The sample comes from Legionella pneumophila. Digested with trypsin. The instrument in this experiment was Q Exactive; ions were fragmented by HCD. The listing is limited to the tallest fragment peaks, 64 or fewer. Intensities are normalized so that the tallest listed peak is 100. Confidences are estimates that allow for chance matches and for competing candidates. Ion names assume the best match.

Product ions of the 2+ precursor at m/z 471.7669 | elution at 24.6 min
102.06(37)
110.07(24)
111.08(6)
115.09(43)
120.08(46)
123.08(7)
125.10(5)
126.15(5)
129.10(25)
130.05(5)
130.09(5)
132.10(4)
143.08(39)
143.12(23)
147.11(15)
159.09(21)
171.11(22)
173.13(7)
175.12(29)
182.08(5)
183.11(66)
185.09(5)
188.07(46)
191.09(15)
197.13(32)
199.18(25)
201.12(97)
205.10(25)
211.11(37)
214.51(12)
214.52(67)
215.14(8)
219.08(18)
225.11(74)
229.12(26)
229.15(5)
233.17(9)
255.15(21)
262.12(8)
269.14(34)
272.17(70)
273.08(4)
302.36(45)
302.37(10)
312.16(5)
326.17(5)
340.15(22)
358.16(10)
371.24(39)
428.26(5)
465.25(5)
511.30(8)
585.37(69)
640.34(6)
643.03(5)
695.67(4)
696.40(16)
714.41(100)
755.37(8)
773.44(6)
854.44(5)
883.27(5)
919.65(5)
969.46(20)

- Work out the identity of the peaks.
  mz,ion
714.41,y6
201.12,a2
272.17,y2
585.37,y5
371.24,y3
211.11,b2-H2O
102.06,a1
175.12,y1
229.12,b2
340.15,b3-H2O
255.15,y2-NH3
696.40,y6-H2O
358.16,b3

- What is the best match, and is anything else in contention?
  EVEITVPR
Confidence: 99%
Another precursor seems to contribute: ILSMDVDEGAHVK, 3+, precursor 471.91. Ions: y1 147.11, y5 511.30, y6 640.34, y7 755.37, y8 854.44, y9 969.46